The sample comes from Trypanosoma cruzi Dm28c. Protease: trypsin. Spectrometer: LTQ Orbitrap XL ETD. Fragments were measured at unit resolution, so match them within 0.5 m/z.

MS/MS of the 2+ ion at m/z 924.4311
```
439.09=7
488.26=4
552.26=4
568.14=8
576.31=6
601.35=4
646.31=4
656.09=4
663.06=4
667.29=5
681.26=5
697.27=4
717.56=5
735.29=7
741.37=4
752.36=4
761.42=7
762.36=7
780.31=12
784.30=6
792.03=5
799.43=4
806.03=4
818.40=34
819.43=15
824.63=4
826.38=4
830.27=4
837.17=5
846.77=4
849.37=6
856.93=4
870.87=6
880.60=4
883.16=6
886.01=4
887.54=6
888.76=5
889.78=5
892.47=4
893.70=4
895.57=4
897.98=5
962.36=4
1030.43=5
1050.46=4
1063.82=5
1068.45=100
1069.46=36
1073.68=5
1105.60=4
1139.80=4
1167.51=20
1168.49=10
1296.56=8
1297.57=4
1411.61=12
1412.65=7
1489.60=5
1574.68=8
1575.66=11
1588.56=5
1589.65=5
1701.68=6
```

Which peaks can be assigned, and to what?
488.26 -> y4, 601.35 -> y5 +L, 761.42 -> y6 +C(cam), 818.40 -> y7 +G, 1068.45 -> y9 +YS, 1167.51 -> y10 +V, 1296.56 -> y11 +E, 1411.61 -> y12 +D, 1574.68 -> y13 +Y, 552.26 -> b4, 681.26 -> b5 +E, 780.31 -> b6 +V, 1030.43 -> b8 +YS, 1489.60 -> b12, 1588.56 -> b13 +V, 1701.68 -> b14 +L, 1050.46 -> y9-H2O, 762.36 -> b6-H2O, 752.36 -> a6, 819.43 -> y7 M+1, 1069.46 -> y9 M+1, 1168.49 -> y10 M+1, 1297.57 -> y11 M+1, 1412.65 -> y12 M+1, 1589.65 -> b13 M+1

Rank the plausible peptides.
LC(cam)YDEVYSGC(cam)LEVLK
Match probability: 99%
Could also be: n/a

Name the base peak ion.
Peak m/z 1068.45 -> y9: the last 9 residues (YSGCLEVLK), charge 1+.